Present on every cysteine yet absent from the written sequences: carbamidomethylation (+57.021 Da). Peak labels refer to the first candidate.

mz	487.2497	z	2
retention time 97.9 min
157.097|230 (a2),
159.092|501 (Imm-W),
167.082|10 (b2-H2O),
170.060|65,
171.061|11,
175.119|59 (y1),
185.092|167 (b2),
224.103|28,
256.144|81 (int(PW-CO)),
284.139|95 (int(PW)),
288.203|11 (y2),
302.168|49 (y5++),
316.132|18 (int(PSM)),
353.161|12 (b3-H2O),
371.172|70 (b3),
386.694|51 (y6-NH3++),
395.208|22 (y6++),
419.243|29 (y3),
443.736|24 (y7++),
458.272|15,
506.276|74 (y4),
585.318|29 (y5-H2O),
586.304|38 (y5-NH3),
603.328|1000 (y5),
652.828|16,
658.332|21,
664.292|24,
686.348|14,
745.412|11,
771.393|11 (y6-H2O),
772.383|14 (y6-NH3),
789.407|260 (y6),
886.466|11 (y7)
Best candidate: SPWPSMLR
Confidence: near certain, 99%
Lower-ranked matches: none found
Chemical formula: C44H68N12O11S
Monoisotopic mass: 972.4851 Da
Mass error: -0.3 ppm
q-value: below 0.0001
Protein's organism: Aquifex aeolicus
Order not shown by the fragments: none

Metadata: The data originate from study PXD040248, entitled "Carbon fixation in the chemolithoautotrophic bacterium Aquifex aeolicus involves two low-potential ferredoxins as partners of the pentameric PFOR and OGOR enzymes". Sampled organism(s): Aquifex aeolicus. The sample: strain: VF5; material: cells; medium: SME mineral medium with thiosulfate under H2/CO2; time: late exponential phase; extract: total protein extract (5% SDS), S-Trap digestion. Protein cleavage by trypsin. How were the spectra acquired? On Q Exactive, using HCD.